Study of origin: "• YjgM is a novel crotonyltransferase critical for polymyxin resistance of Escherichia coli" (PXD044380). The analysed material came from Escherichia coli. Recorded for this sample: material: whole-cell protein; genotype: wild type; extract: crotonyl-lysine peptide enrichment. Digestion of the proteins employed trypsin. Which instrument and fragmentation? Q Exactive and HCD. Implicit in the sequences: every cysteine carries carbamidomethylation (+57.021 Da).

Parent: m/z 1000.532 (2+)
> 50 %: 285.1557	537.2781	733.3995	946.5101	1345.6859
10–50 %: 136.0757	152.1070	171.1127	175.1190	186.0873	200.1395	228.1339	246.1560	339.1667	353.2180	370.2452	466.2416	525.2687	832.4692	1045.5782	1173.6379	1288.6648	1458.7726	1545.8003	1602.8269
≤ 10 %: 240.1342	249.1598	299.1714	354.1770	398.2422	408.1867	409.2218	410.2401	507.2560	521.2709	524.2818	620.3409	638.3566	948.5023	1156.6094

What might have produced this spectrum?
1) VANLGSLGDQVNVK(cr)AGYAR	firm, 99%

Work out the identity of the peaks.
136.08: immonium Y; 171.11: b2; 175.12: y1; 186.09: int AN; 200.14: int NL-CO; 228.13: int NL; 246.16: y2; 285.16: b3; 299.17: int ANL; 370.25: a4; 398.24: b4; 409.22: y3; 410.24: int NVK(cr); 466.24: y4; 524.28: b6-H2O; 525.27: b6-NH3; 537.28: y5; 638.36: b7-NH3; 733.40: y6; 832.47: y7; 946.51: y8; 1045.58: y9; 1156.61: y10-NH3; 1173.64: y10; 1288.66: y11; 1345.69: y12; 1458.77: y13; 1545.80: y14; 1602.83: y15

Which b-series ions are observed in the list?
b2, b3 and b4.

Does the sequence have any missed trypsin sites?
No.

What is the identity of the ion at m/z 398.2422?
At m/z 398.2422: b4, corresponding to the first 4 residues (VANL), charge 1+.

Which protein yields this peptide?
Large ribosomal subunit protein bL9 (rplI, P0A7R3), residues 9 to 27.